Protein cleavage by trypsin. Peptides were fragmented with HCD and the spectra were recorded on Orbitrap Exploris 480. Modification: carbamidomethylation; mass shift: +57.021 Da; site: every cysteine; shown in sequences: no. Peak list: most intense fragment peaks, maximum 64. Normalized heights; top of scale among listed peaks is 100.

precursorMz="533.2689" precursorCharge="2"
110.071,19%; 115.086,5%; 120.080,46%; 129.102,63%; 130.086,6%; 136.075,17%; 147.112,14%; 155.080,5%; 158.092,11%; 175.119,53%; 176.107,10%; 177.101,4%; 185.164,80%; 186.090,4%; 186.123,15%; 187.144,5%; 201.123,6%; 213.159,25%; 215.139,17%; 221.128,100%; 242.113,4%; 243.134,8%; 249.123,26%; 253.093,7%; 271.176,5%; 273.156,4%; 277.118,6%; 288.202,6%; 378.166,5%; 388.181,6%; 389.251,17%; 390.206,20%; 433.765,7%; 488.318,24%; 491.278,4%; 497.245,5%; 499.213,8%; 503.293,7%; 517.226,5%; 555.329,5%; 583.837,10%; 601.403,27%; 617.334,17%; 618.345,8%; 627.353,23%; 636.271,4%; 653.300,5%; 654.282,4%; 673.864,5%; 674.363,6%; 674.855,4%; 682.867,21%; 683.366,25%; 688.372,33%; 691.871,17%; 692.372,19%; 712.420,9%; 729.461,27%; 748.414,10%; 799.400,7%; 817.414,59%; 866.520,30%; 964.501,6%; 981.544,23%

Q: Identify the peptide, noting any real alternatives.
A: TFEANIGGTR - 0.99

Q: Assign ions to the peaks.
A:
ion	m/z
imm. F	120.080
y1-NH3	158.092
y1	175.119
a2	221.128
b2	249.123
b3	378.166
y4	390.206
y5	503.293
y6	617.334
y7	688.372
y8-H2O	799.400
y8	817.414